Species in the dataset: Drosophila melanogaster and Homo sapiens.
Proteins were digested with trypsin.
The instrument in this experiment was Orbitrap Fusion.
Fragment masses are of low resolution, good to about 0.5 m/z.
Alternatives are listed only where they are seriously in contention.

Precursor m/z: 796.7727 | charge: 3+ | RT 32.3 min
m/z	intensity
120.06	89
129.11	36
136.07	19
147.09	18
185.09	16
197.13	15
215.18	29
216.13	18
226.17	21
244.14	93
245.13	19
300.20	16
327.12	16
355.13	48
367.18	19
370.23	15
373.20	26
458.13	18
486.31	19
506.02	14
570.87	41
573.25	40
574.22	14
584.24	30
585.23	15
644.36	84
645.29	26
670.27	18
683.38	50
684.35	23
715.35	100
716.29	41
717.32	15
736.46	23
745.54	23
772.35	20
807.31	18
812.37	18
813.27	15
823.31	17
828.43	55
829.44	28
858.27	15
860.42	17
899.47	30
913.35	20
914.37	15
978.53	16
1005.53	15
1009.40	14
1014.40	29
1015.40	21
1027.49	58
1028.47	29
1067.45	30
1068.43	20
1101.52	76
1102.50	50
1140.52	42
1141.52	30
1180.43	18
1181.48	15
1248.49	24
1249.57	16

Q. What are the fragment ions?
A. 147.09 = y1 +K, 244.14 = y2 +P, 373.20 = y3 +E, 486.31 = y4 +I, 573.25 = y5 +S, 715.35 = y7 +AA, 828.43 = y8 +L, 899.47 = y9 +A, 1014.40 = y10 +D, 1101.52 = y11 +S, 1248.49 = y12 +F, 370.23 = b3 +KIQ, 584.24 = b5 +TL, 683.38 = b6 +V, 812.37 = b7 +E, 913.35 = b8 +T, 1027.49 = b9 +N, 1140.52 = b10 +L, 570.87 = b10^2, 745.54 = b13^2 +FSD, 129.11 = y1-H2O, 226.17 = y2-H2O, 355.13 = y3-H2O, 736.46 = b13-H2O^2, 644.36 = y6 or b11^2, 120.06 = immonium F, 574.22 = y5 M+1, 684.35 = b6 M+1, 716.29 = y7 M+1, 829.44 = y8 M+1, 1015.40 = y10 M+1, 1028.47 = b9 M+1, 1102.50 = y11 M+1, 1141.52 = b10 M+1, 1249.57 = y12 M+1

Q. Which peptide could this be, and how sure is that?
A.
* KIQTLVETNLFSDALAASIEPK (99%)

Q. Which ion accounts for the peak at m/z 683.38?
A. Assignment for m/z 683.38: b6, i.e. the first 6 residues (KIQTLV), charge 1+.

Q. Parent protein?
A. PNUTSDm protein (PNUTS, Q70HU3, Drosophila melanogaster), residues 569 to 590.